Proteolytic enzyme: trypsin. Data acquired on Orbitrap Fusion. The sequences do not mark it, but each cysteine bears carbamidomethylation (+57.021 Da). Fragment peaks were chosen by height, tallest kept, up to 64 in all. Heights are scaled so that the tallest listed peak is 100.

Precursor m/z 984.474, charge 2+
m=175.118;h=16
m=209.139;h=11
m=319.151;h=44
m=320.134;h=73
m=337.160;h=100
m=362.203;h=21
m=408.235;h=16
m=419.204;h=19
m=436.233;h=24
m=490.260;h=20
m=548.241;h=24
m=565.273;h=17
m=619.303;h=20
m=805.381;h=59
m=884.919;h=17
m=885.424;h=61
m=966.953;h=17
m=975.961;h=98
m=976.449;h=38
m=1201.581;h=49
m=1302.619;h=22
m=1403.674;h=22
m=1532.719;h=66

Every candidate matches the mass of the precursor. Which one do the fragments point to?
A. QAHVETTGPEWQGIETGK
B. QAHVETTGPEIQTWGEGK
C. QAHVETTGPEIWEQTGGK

Answer: C, QAHVETTGPEIWEQTGGK. How many b and y ions does each candidate match? 8 for A, 9 for B and 12 for C.

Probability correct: 99%
Annotation: 319.151 (b3-H2O+), 320.134 (b3-NH3+), 337.160 (b3+), 362.203 (y4+), 408.235 (a4+), 419.204 (b4-NH3+), 436.233 (b4+), 490.260 (y5+), 548.241 (b5-NH3+), 565.273 (b5+), 619.303 (y6+), 805.381 (y7+), 884.919 (y16++), 975.961 (precursor-NH3++), 1201.581 (y11+), 1302.619 (y12+), 1403.674 (y13+), 1532.719 (y14+)